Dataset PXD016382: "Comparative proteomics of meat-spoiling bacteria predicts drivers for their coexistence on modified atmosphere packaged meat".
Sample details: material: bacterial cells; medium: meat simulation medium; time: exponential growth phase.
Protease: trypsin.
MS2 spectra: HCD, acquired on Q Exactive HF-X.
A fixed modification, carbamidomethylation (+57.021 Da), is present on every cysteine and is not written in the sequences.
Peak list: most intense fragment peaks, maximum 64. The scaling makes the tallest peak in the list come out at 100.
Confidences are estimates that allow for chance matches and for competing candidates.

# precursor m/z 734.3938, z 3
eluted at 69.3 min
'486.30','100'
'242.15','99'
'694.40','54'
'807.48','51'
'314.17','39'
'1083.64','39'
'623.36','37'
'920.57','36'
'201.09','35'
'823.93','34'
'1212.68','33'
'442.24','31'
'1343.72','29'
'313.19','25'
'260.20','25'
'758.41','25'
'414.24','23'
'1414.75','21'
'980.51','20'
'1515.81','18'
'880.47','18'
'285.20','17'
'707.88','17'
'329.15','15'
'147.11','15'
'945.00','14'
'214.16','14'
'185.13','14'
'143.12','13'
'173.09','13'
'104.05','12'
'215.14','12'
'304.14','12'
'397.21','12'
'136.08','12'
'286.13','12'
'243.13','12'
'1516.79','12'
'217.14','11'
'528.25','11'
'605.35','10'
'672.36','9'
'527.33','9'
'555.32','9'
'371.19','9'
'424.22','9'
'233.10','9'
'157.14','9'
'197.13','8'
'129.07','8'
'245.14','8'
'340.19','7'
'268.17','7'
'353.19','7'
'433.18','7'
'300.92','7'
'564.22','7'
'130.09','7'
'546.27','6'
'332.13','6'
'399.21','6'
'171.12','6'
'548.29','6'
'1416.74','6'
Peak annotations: 147.11 = y1, 260.20 = y2, 486.30 = y4, 623.36 = y5, 694.40 = y6, 807.48 = y7, 920.57 = y8, 1083.64 = y9, 1212.68 = y10, 1343.72 = y11, 672.36 = y11++, 1414.75 = y12, 707.88 = y12++, 1515.81 = y13, 758.41 = y13++, 823.93 = y14++, 880.47 = y15++, 945.00 = y16++, 980.51 = y17++, 129.07 = b2, 242.15 = b3, 313.19 = b4, 442.24 = b5, 555.32 = b6, 130.09 = y1-NH3, 605.35 = y5-H2O, 424.22 = b5-H2O, 214.16 = a3, 285.20 = a4, 414.24 = a5, 527.33 = a6, 143.12 = int. GI-CO, 157.14 = int. IA-CO, 171.12 = int. GI, 173.09 = int. TA, 185.13 = int. IA, 201.09 = int. AE, 217.14 = int. IM-CO, 233.10 = int. MT, 245.14 = int. IM, 286.13 = int. MTA-H2O, 304.14 = int. MTA, 314.17 = int. IAE, 332.13 = int. AME, 340.19 = int. PEI, 433.18 = int. TAME, 104.05 = imm. M, 136.08 = imm. Y
First choice: AGIAEIMTAMEYLIAHPEIK
Est. probability: 99%
Calculated monoisotopic mass: 2200.1272 Da
Mass error: +14.7 ppm
Explained intensity: 88%
Cleavages seen: 17 of 19
Protein match: Peptidase T (pepT, A0A1D2LGF3)